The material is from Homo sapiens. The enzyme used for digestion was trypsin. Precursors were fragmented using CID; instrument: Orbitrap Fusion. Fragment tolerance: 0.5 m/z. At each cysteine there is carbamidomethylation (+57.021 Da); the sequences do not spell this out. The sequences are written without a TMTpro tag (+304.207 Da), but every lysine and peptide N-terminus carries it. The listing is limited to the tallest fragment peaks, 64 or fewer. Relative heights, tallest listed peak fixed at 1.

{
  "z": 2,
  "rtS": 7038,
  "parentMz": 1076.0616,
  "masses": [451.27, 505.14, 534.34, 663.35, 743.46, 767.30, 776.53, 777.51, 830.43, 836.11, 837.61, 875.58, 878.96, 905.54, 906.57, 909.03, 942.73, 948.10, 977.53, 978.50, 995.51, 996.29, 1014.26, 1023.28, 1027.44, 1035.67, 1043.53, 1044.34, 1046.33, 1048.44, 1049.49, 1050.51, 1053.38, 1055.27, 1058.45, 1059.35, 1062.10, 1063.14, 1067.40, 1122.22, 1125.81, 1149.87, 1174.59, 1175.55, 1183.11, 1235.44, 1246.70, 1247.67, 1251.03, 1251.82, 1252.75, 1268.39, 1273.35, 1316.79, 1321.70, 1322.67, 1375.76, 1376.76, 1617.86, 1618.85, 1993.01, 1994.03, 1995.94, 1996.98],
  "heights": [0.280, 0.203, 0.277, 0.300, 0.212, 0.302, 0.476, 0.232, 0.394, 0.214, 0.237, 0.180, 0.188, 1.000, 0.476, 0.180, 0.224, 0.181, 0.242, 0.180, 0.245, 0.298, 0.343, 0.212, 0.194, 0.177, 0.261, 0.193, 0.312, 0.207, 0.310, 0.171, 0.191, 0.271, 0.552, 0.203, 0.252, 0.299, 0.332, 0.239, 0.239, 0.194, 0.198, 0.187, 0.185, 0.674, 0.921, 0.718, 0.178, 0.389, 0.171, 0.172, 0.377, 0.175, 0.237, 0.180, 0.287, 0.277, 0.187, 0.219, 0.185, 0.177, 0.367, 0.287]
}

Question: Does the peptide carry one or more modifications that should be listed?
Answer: None.

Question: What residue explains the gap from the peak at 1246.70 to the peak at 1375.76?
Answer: Delta = 129.06; match: glutamate (E) (residue mass 129.04).

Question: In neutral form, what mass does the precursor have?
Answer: Multiplying (m/z − 1.00728) by 2 gives a neutral mass of 2150.109 Da.

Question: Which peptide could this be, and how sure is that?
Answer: NDEIEPTAFSYEK
Match confidence: 99%

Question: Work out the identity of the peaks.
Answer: 451.27 (y1); 534.34 (b2); 663.35 (b3); 743.46 (y3); 776.53 (b4); 777.51 (b4 isotope); 830.43 (y4); 905.54 (b5); 906.57 (b5 isotope); 977.53 (y5); 978.50 (y5 isotope); 1067.40 (parent-H2O++); 1174.59 (b8); 1246.70 (y8); 1247.67 (y8 isotope); 1321.70 (b9); 1322.67 (b9 isotope); 1375.76 (y9); 1376.76 (y9 isotope); 1617.86 (y11); 1618.85 (y11 isotope)

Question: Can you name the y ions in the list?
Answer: y1, y3, y4, y5, y8, y9 and y11.